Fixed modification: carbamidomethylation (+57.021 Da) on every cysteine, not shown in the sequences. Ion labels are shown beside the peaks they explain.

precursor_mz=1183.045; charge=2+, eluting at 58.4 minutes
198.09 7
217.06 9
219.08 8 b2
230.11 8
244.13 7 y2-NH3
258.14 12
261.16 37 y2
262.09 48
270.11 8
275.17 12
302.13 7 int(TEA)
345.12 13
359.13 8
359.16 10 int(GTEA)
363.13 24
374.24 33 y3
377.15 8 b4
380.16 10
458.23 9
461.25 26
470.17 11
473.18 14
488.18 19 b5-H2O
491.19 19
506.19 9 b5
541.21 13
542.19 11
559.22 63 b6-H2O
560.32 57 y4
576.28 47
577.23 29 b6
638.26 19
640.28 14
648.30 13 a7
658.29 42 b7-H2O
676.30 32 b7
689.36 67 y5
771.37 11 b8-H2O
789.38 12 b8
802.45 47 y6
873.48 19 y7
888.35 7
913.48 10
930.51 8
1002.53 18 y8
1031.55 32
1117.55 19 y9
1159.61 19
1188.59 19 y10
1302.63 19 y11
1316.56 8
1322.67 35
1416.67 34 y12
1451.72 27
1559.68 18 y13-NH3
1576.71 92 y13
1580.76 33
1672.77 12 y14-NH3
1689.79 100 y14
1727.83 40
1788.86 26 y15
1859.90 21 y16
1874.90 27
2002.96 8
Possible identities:
1. SMGTEAVICNNADEALEWLNK: 0.99
Modified residues: only the fixed ones
Elemental formula: C99H157N27O36S2
Organism: Synechocystis sp.
Residues whose order the peaks leave open: S1-M2, G3-T4, N20-K21

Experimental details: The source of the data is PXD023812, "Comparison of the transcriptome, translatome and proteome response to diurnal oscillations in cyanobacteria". The biological source of the sample is Synechocystis sp. PCC 6803 substr. GT-I. Digestion: trypsin. Instrument = Q Exactive HF; fragmentation = HCD.